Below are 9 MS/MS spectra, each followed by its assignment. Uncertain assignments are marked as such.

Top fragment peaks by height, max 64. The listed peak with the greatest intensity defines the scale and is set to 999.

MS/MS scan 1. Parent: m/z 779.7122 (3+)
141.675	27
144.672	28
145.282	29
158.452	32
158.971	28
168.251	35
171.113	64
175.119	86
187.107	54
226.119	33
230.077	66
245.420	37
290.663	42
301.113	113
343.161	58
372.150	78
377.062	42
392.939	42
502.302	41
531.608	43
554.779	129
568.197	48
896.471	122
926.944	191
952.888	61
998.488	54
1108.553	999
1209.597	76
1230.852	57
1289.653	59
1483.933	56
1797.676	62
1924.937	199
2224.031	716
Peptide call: IGGDAATTVNNNTPDFGFGGQKR (90%)
Explained intensity: 69%
Precursor neutral mass: 2336.115 Da
Marked peaks: 1108.553 (y10), 2224.031 (y22), 926.944 (y17^2), 554.779 (y10^2), 896.471 (y8), 301.113 (int(GGDA)), 175.119 (y1), 1209.597 (y11), 230.077 (int(GGD)), 171.113 (b2), 343.161 (b4)

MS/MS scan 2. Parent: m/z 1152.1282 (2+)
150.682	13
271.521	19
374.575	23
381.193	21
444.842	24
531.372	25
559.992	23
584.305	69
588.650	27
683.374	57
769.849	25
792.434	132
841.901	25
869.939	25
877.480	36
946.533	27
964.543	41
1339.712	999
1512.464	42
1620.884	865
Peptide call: EGVLGQVPLAPPQPGAPPSPAPAR (60%) or something else (40%)
Precursor neutral mass: 2302.242 Da
Marked peaks: 1339.712 (y14), 1620.884 (y17), 792.434 (y8), 584.305 (b6), 683.374 (b7), 964.543 (b10), 946.533 (b10-H2O)

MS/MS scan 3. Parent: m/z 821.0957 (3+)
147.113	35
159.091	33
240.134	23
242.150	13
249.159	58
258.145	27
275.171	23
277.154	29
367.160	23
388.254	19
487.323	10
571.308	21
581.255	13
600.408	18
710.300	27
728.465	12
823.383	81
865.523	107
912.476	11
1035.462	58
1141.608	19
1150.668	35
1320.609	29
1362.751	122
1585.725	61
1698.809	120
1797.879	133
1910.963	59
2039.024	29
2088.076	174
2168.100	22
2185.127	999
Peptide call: LYPPGDVDEIPDWVHQLVIQK (99%)
Explained intensity: 73%
Precursor neutral mass: 2460.265 Da
Marked peaks: 2185.127 (y19), 2088.076 (y18), 1362.751 (y11), 865.523 (y7), 249.159 (a2), 1150.668 (y9), 147.113 (y1), 159.091 (immonium W), 277.154 (b2), 258.145 (y2-NH3), 275.171 (y2), 367.160 (int(PPGD)), 2168.100 (y19-NH3), 388.254 (y3), 600.408 (y5), 581.255 (int(PPGDVD)), 242.150 (int(QL)), 728.465 (y6), 487.323 (y4)

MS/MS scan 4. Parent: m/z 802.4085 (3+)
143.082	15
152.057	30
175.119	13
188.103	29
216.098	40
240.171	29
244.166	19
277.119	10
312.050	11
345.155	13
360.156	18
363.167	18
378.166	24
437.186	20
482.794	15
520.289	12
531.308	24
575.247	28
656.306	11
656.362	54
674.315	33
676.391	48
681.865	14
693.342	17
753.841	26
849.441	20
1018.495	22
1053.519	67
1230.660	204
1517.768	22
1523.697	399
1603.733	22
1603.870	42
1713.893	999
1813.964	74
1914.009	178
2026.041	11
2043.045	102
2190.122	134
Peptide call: NTFETVPVTADGVPVSDRPFTR (90%)
Explained intensity: 68%
Precursor neutral mass: 2404.204 Da
Marked peaks: 1713.893 (y16), 1230.660 (y11), 1914.009 (y18), 2190.122 (y20), 2043.045 (y19), 676.391 (y5), 216.098 (b2), 674.315 (b6-H2O), 188.103 (a2), 575.247 (b5-H2O), 378.166 (int(TFE)), 1517.768 (y14), 360.156 (int(TFE-H2O)), 363.167 (b3), 345.155 (b3-H2O), 175.119 (y1), 520.289 (y4), 2026.041 (y19-NH3), 277.119 (int(FE))

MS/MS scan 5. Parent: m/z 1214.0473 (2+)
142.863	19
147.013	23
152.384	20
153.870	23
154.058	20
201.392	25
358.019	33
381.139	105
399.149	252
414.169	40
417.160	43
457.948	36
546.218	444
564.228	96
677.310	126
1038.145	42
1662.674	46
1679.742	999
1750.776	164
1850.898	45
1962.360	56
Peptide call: [Acetyl]-ADSTFLAPELSDTESMGEETVR (60%) or something else (40%)
Precursor neutral mass: 2426.080 Da
Marked peaks: 1679.742 (y15), 546.218 (b5-H2O), 399.149 (b4-H2O), 1750.776 (y16), 677.310 (b6), 564.228 (b5), 417.160 (b4)

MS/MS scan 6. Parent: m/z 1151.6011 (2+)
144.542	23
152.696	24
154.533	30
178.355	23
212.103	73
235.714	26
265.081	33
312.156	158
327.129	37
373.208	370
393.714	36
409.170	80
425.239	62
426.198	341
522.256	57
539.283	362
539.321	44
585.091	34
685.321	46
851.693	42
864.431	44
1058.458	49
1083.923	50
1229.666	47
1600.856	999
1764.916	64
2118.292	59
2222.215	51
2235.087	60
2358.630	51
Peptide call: NPDVLYPSLNIGSFDLAIPEK (90%)
Explained intensity: 78%
Precursor neutral mass: 2301.188 Da
Marked peaks: 1600.856 (y15), 373.208 (y3), 539.283 (b5), 426.198 (b4), 312.156 (int(PDV)), 409.170 (b4-NH3), 212.103 (b2), 425.239 (int(PDVL)), 522.256 (b5-NH3), 685.321 (b6-NH3), 539.321 (y5-H2O), 327.129 (b3)

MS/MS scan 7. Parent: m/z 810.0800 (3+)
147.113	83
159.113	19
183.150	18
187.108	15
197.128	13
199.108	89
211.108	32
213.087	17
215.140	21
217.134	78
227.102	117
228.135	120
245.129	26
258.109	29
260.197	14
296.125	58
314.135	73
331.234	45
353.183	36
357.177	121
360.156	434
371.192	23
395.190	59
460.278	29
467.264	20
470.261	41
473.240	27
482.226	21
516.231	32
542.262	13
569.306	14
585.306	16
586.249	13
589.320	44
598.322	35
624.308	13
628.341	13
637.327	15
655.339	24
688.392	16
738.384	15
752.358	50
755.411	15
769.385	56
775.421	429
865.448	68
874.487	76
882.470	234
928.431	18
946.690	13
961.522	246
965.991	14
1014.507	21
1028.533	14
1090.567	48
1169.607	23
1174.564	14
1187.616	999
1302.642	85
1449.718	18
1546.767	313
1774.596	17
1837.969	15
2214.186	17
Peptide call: VQELQGNLPFDPESVSVEEALK (99%)
Explained intensity: 91%
Precursor neutral mass: 2427.218 Da
Marked peaks: 1187.616 (y11), 360.156 (int(PFD)), 775.421 (y7), 1546.767 (y14), 961.522 (y9), 882.470 (b8), 357.177 (b3), 228.135 (b2), 227.102 (int(PE)), 199.108 (int(PE-CO)), 1302.642 (y12), 147.113 (y1), 217.134 (int(PF-CO)), 874.487 (y8), 314.135 (int(PES)), 865.448 (b8-NH3), 296.125 (int(PES-H2O)), 769.385 (b7), 752.358 (b7-NH3), 1090.567 (y10), 331.234 (y3), 589.320 (y5), 470.261 (b4), 353.183 (int(QEL-H2O)), 598.322 (b5), 211.108 (b2-NH3), 258.109 (int(QE)), 460.278 (y4), 473.240 (int(LPFD)), 245.129 (int(PF)), 655.339 (b6), 1169.607 (y11-H2O), 371.192 (int(QEL)), 159.113 (int(SV-CO)), 1449.718 (y13), 213.087 (int(DP)), 585.306 (y11-H2O^2), 688.392 (y6), 637.327 (b6-H2O), 187.108 (int(SV)), 260.197 (y2), 586.249 (int(PFDPE))

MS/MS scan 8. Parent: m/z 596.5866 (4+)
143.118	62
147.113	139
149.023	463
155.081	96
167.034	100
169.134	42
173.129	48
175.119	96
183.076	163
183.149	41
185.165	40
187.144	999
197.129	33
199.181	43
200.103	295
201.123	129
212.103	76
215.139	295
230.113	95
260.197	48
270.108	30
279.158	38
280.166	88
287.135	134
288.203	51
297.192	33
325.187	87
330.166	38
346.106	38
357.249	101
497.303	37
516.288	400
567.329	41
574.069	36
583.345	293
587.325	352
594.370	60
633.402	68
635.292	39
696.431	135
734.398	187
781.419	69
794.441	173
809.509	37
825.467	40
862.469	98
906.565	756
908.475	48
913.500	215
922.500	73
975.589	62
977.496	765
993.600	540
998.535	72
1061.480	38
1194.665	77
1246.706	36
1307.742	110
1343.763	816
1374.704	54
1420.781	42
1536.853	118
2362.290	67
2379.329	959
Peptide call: GATIPYRPKPASTPVIFAGGQVR (90%)
Explained intensity: 13%
Precursor neutral mass: 2382.317 Da
Marked peaks: 516.288 (y5), 587.325 (y6), 734.398 (y7), 1536.853 (b15), 175.119 (y1), 230.113 (b3), 325.187 (b4-H2O), 212.103 (b3-H2O), 825.467 (b16^2)

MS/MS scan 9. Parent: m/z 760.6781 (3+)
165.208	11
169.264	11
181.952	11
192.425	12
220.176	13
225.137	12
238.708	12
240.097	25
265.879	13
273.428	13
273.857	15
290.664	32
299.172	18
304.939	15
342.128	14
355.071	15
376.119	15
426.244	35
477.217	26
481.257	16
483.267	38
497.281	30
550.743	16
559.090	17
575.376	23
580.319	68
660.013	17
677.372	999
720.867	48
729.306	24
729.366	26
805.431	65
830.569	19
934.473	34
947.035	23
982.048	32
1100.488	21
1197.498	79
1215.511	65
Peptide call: QSKPEDSAGAEDMEQPPGPGPR (90%)
Explained intensity: 76%
Precursor neutral mass: 2279.012 Da
Marked peaks: 677.372 (y7), 1197.498 (b12-H2O), 580.319 (y6), 805.431 (y8), 1215.511 (b12), 483.267 (y5), 426.244 (y4), 934.473 (y9), 290.664 (y6^2), 477.217 (b10-H2O^2), 1100.488 (b11), 550.743 (b11^2), 376.119 (int(EDM)), 342.128 (int(PED))

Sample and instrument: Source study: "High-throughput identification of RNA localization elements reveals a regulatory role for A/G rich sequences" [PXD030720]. The sample was prepared from Mus musculus. The study identifies RNA sequence elements in mouse 3′ UTRs that direct transcripts to neurites, using a massively parallel reporter assay in neuronal cell lines. Proteins binding the identified localization elements were found by pull-down with desthiobiotinylated RNA probes from lysates of differentiated CAD or N2a cells, followed by LC-MS/MS. Proteolysis: trypsin. Mass spectrometer: Q Exactive HF. The software merged each recognised isotope cluster into one peak at charge 1.